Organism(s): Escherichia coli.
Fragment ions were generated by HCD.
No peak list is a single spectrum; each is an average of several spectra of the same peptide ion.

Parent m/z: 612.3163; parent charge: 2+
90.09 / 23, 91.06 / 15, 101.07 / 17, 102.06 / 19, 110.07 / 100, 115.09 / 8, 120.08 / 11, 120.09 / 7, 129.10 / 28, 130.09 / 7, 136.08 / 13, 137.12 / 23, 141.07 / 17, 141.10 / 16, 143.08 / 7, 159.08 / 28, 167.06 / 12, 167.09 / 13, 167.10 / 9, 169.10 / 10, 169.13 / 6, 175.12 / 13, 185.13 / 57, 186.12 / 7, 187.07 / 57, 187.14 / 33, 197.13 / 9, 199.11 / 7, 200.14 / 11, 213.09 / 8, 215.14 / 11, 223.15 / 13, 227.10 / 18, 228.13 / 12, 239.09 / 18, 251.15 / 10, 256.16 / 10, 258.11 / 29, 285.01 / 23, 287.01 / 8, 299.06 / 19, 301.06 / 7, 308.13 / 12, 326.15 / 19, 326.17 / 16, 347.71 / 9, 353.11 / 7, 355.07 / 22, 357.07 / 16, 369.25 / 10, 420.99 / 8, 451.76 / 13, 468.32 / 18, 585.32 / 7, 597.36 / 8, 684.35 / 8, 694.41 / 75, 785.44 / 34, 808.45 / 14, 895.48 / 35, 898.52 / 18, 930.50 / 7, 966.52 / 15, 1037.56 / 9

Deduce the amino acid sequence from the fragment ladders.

The precursor appears at m/z 612.3163 with charge 2+; its neutral mass is 1222.618 Da.

y fragments, read from the C-terminus, starting with one water and one proton (19.018):
y1 185.13: +166.11 = R(+10.01)
y2 256.16: +71.03 = A
y3 369.25: +113.09 = L/I
y4 468.32: +99.07 = V
y5 597.36: +129.04 = E
y6 694.41: +97.05 = P
y7 808.45: +114.04 = N
y8 895.48: +87.03 = S
y9 966.52: +71.04 = A
y10 1037.56: +71.04 = A
What is left from the last y ion to MH+: 186.07 = a gap that may be W, or A + D, or E + G (this step gives no order)

Start at 1.007 (a proton) and follow the b series from the N-terminus:
b ion 187.07: +186.06 = a gap that may be W, or A + D, or E + G (this step gives no order)
b ion 258.11: +71.04 = A

These singly charged ions give only part of the sequence: <gap 186.06>AASNPEVLAR(+10). Leu and Ile weigh the same, so both are written L.

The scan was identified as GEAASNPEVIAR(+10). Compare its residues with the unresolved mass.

186.06: GE, 186.064 by calculation
The peptide's calculated mass is 1222.618 Da.

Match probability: 0.99
Labelled peaks:
694.41: y6
185.13: y1
187.07: b2
895.48: y8
258.11: b3
159.08: a2
102.06: imm(E)
468.32: y4
326.17: int. PEV
966.52: y9
808.45: y7
369.25: y3
256.16: y2
347.71: y6²⁺
1037.56: y10
597.36: y5